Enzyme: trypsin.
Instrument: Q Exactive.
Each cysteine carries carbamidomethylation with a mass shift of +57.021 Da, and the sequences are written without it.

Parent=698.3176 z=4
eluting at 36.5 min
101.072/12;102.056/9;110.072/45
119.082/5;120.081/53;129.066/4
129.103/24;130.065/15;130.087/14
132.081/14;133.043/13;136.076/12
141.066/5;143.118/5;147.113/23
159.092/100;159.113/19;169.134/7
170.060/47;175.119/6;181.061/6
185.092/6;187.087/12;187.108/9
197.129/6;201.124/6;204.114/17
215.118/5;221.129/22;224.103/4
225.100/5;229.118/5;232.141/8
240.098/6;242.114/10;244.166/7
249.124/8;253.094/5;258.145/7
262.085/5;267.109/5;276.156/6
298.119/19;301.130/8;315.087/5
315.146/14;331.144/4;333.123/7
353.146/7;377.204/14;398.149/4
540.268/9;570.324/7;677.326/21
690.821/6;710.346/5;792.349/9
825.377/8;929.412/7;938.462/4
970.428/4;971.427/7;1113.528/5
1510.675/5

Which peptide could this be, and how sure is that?
* WQQGTTFTCAVMHEALHN(+0.98)HYTEK (prob. 99%)

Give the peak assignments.
y1 147.113 | y2 276.156 | y3 377.204 | y4 540.268 | y5 677.326 | y6 792.349 | y7 929.412 | y9 1113.528 | y12 1510.675 | y16++ 971.427 | b2 315.146 | y1-H2O 129.103 | y1-NH3 130.087 | y2-H2O 258.145 | b2-NH3 298.119 | TF-CO internal 221.129 | HN(+0.98)-CO internal 225.100 | TF internal 249.124 | HN(+0.98) internal 253.094 | TC internal 262.085 | HE internal 267.109 | HY internal 301.130 | CAV internal 331.144 | TCA internal 333.123 | MHE internal 398.149 | immonium Q 101.072 | immonium E 102.056 | immonium H 110.072 | immonium F 120.081 | immonium C(cam) 133.043 | immonium Y 136.076 | immonium W 159.092

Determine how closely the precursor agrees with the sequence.
The error is +3.1 ppm, given a calculated m/z of 698.3154.

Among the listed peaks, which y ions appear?
y1, y2, y3, y4, y5, y6, y7, y9, y12 and y16.